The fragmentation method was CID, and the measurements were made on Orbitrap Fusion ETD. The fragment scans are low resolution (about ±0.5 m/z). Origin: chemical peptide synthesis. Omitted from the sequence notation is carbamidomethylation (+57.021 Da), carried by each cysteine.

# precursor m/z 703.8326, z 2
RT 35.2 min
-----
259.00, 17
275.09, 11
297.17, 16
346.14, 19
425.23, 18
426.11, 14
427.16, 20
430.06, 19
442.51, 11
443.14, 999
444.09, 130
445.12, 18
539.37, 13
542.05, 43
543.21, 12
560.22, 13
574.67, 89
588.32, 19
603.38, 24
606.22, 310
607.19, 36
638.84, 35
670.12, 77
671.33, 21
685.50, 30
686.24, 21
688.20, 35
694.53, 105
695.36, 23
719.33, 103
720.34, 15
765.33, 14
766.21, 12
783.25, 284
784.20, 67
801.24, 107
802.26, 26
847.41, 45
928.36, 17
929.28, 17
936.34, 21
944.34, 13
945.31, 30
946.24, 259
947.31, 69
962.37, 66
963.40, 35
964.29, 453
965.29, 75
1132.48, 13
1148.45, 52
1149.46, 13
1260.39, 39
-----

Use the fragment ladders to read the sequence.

A neutral mass of 1405.651 Da follows from the precursor at m/z 703.8326 with charge 2+.

In the y series, reading runs from the C-terminus and begins at water plus a proton (19.018):
y2 275.09: +256.07 = possibly K/Q + K/Q
y3 346.14: +71.05 = A
y4 443.14: +97.00 = P
y5 606.22: +163.08 = Y
y6 719.33: +113.11 = L/I
y7 847.41: +128.08 = K/Q
y8 962.37: +114.96 = D
y9 1148.45: +186.08 = W
End of the y ladder to MH+: 258.21 = possibly E + E

b ladder, read from the N-terminal end, beginning with a proton (1.007):
b2 259.00: +257.99 = possibly E + E
b ion 688.20: +429.20 = a gap (residues unknown)
b ion 801.24: +113.04 = L/I
b ion 964.29: +163.05 = Y
b ion 1260.39: +296.10 = a gap (residues unknown)
Taking water and the last b ion from MH+ leaves 128.26 = K/Q

Joining the ladders at b 1260.39 and y 275.09: 127.81 = K/Q

So far the sequence reads {257.99}WD(K/Q)LYPA(K/Q)(K/Q), with masses in place of the unread parts. Read L as L or I.

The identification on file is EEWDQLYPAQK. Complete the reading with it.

Gap 257.99 -> EE (258.085)
The peptide's calculated mass is 1405.651 Da.

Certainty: very strong, 99%
Fragment matches: b2 259.00, y2 275.09, y3 346.14, b3-H2O 427.16, y4 443.14, y4 M+1 444.09, b4-H2O 542.05, b4-H2O M+1 543.21, y9^2 574.67, y5 606.22, y5 M+1 607.19, b5-H2O 670.12, b5 688.20, precursor-H2O^2 694.53, y6 719.33, y6 M+1 720.34, b6-H2O 783.25, b6 801.24, b6 M+1 802.26, y7 847.41, a7 936.34, y8-NH3 945.31, b7-H2O 946.24, y8 962.37, y8 M+1 963.40, b7 964.29, b7 M+1 965.29, y9 1148.45, y9 M+1 1149.46, b10 1260.39